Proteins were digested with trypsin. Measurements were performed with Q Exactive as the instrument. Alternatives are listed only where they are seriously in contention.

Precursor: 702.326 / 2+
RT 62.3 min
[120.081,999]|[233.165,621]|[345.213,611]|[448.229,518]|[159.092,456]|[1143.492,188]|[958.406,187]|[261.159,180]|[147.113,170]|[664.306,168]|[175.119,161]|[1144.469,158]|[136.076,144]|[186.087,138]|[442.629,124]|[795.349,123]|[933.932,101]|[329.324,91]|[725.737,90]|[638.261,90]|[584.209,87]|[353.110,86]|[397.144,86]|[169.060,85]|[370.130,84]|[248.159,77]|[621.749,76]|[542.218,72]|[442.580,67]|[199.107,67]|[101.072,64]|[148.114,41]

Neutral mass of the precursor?
Multiplying (m/z − 1.00728) by 2 gives a neutral mass of 1402.637 Da.

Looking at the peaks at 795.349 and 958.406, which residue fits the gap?
The gap is 163.057, which matches tyrosine (Y), residue mass 163.063.

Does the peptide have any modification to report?
No modifications to list.

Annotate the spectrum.
y1 +R at 175.119; y3 +WS at 448.229; y5 +TD at 664.306; y6 +M at 795.349; y7 +Y at 958.406; y9 +GQ at 1143.492; b2 +LF at 261.159; a2 at 233.165; GQ internal at 186.087; Imm-Q at 101.072; Imm-F at 120.081; Imm-Y at 136.076; Imm-W at 159.092

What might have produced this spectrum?
  LFGQYMTDWSR, 99%

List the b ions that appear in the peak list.
b2.

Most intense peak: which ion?
The ion at m/z 120.081 is Imm-F, corresponding to the immonium ion of phenylalanine.

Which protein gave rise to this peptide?
ABC transmembrane type-1 domain-containing protein (HMPREF9195_00150, A0AA87NP24, Treponema medium), residues 234 to 244.